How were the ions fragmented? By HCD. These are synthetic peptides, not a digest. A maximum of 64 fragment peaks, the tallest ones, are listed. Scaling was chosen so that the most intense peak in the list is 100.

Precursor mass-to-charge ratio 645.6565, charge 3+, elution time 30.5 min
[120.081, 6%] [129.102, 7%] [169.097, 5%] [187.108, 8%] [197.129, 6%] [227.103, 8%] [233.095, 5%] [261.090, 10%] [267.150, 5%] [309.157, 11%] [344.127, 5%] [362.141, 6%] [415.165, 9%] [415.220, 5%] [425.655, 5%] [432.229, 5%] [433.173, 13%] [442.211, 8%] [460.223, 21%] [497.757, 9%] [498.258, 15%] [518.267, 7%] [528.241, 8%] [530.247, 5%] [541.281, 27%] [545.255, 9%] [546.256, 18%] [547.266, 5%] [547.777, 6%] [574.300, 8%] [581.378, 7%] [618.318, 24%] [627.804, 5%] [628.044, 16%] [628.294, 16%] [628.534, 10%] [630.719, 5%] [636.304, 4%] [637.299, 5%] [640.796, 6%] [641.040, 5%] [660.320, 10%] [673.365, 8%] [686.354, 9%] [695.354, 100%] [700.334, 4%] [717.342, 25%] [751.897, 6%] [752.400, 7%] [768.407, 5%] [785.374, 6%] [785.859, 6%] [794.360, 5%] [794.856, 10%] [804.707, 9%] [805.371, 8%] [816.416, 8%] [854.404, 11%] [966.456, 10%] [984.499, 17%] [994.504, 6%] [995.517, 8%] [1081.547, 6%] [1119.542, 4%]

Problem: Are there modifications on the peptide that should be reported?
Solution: No reportable modification.

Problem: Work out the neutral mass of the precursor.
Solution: 1933.948 Da, i.e. (m/z − 1.00728) × 3.

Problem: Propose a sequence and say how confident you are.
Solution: METALPGPGPPAVGPSAEEK (0.99)

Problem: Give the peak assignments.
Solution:
  660.320 y6
  717.342 y7 +G
  816.416 y8 +V
  984.499 y10 +PA
  1081.547 y11 +P
  541.281 y11 2+
  618.318 y13 2+ +PG
  695.354 y15 2+ +PG
  751.897 y16 2+ +L
  261.090 b2 +ME
  362.141 b3 +T
  433.173 b4 +A
  546.256 b5 +L
  700.334 b7 +PG
  854.404 b9 +PG
  1119.542 b12 +PPA
  129.102 y1-H2O
  545.255 y5-H2O
  686.354 y15-H2O 2+
  344.127 b3-H2O
  415.165 b4-H2O
  528.241 b5-H2O
  233.095 a2
  518.267 a5
  169.097 int. PA
  309.157 int. PGPG
  415.220 int. ETAL
  752.400 y16 2+ isotope

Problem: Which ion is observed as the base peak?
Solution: That peak, m/z 695.354, is y15 2+: the last 15 residues (PGPGPPAVGPSAEEK), charge 2+.

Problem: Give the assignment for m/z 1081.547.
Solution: You are looking at y11 at m/z 1081.547, which corresponds to the last 11 residues (PPAVGPSAEEK), charge 1+.

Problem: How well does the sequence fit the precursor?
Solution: Since the calculated m/z is 645.6558, the error works out to +1.1 ppm.

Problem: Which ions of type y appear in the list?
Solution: y6, y7, y8, y10, y11, y13, y15 and y16.